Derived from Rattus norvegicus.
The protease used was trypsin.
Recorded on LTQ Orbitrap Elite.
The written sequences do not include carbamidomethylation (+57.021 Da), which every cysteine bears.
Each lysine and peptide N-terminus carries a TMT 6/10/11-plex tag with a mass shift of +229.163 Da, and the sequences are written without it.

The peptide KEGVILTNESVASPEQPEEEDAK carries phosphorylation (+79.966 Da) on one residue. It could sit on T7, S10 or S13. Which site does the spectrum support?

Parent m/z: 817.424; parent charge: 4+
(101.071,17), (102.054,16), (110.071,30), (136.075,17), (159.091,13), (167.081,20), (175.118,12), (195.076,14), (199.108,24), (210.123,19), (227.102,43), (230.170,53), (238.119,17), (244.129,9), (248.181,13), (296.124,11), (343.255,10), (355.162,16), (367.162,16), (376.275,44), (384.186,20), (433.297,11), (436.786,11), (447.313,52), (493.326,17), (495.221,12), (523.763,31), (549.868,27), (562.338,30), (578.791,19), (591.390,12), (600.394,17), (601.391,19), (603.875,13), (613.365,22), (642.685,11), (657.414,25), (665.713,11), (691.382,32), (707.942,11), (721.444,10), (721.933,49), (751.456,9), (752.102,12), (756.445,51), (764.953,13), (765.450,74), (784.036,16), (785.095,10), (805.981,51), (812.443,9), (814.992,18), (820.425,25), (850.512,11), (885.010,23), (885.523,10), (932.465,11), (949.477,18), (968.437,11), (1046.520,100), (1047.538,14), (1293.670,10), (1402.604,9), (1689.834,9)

The assignment to S13 agrees with b10^2+ at 765.450, b11^2+ at 814.992 and b12^2+ at 850.512, while the assignment to S10 does not. Putting the modification on S13 matches b8^2+ at 657.414, b9^2+ at 721.933 and b10^2+ at 765.450; putting it on T7 does not. The modified residue is S13: KEGVILTNESVAS[+79.9663]PEQPEEEDAK.

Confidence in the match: fairly confident
Close rivals: KEGVILTNES[+79.9663]VASPEQPEEEDAK [doubtful]
Ions assigned, assuming the first: 101.071 (immonium Q); 102.054 (immonium E); 199.108 (internal-PE-CO); 227.102 (internal-PE); 230.170 (tag ion); 355.162 (internal-PEQ); 376.275 (y1); 436.786 (b4^2+); 447.313 (y2); 493.326 (b5^2+); 523.763 (y7^2+); 549.868 (b6^2+); 562.338 (y3); 578.791 (y8-H2O^2+); 591.390 (b7-H2O^2+); 600.394 (b7^2+); 657.414 (b8^2+); 691.382 (y4); 721.933 (b9^2+); 756.445 (b10-H2O^2+); 765.450 (b10^2+); 805.981 (b11-H2O^2+); 814.992 (b11^2+); 820.425 (y5); 850.512 (b12^2+); 885.010 (b13-H3PO4^2+); 949.477 (y6); 1046.520 (y7)